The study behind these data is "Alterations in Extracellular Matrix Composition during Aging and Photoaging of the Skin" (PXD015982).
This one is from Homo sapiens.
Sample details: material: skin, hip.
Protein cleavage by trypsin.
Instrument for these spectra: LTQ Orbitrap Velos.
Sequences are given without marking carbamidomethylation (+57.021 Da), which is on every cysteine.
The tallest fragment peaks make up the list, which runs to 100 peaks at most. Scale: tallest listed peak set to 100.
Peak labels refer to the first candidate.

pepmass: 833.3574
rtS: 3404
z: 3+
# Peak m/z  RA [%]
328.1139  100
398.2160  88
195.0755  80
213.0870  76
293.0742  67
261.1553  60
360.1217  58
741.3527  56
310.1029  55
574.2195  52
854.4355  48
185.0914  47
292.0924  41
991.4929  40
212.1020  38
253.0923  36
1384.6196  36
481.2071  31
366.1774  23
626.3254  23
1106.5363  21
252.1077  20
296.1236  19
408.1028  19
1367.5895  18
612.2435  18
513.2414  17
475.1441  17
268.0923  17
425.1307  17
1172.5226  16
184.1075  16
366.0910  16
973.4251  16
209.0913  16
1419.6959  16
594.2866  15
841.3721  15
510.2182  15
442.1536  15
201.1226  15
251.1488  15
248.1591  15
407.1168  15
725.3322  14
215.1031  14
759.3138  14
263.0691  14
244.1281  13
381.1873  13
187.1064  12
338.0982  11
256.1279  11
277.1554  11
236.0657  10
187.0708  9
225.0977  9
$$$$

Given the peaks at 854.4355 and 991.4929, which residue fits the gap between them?
The residue matching the gap of 137.0574 is histidine (H), residue mass 137.0589.

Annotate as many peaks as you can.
{"y2": 261.1553, "y3": 398.2160, "y4": 513.2414, "y5": 626.3254, "y6": 741.3527, "y7": 854.4355, "y8": 991.4929, "y11": 1384.6196, "b2": 212.1020, "b4": 442.1536, "y2-NH3": 244.1281, "y3-NH3": 381.1873, "b2-NH3": 195.0755, "b3-NH3": 310.1029, "b4-NH3": 425.1307, "a2": 184.1075, "int PD-CO": 185.0914, "int VD-CO": 187.1064, "int PD": 213.0870, "int VD": 215.1031, "int DH-CO": 225.0977, "int HL": 251.1488, "int HN": 252.1077, "int DH": 253.0923, "int DM[+15.9949]": 263.0691, "int PDD": 328.1139, "int PDM[+15.9949]": 360.1217, "int DHL": 366.1774, "int DHLD": 481.2071, "int PDM[+15.9949]VD": 574.2195}

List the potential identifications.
{"NPDDPDM[+15.9949]VDVFMDHLDIDHNK": 0.90, "NPDDPDMVDVFM[+15.9949]DHLDIDHNK": 0.05}
The site of the modification is ambiguous.